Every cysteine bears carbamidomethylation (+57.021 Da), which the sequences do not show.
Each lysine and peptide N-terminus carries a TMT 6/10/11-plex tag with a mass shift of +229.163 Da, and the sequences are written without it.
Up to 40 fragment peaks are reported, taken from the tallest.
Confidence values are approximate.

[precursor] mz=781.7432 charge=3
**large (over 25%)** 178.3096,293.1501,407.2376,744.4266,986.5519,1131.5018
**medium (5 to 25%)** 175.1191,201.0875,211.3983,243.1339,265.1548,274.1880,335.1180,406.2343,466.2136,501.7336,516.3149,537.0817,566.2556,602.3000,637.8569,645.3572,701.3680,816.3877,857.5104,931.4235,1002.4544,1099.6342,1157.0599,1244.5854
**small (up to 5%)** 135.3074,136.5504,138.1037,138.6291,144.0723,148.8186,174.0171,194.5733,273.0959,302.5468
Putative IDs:
1) EDQVDDAELLELVELEVR	firm, 99%
Formula: C98[13C]4H168N23[15N]O38; Backbone bonds with an ion: 14 of 17; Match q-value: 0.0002; Neutral mass: 2342.208 Da; Order not shown by the fragments: E1-Q3, L15-E16
Ion assignments: 175.1191 is y(1), 201.0875 is int(AE), 243.1339 is int(EL), 274.1880 is y(2), 516.3149 is y(4), 602.3000 is b(3), 645.3572 is y(5), 701.3680 is b(4), 744.4266 is y(6), 816.3877 is b(5), 857.5104 is y(7), 931.4235 is b(6), 986.5519 is y(8), 1002.4544 is b(7), 1099.6342 is y(9), 1131.5018 is b(8), 1244.5854 is b(9)

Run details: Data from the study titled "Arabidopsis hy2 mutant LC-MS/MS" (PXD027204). The sample comes from Arabidopsis thaliana. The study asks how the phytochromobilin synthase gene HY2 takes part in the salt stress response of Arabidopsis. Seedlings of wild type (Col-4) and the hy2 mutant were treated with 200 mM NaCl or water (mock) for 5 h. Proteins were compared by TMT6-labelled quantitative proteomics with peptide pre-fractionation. Conditions of this sample: strain: Col-4; material: seedlings; genotype: wild type; medium: half-strength Murashige and Skoog, 1% sucrose, agar; fraction: 5. Digested with trypsin. Data were collected with HCD fragmentation on Orbitrap Fusion Lumos.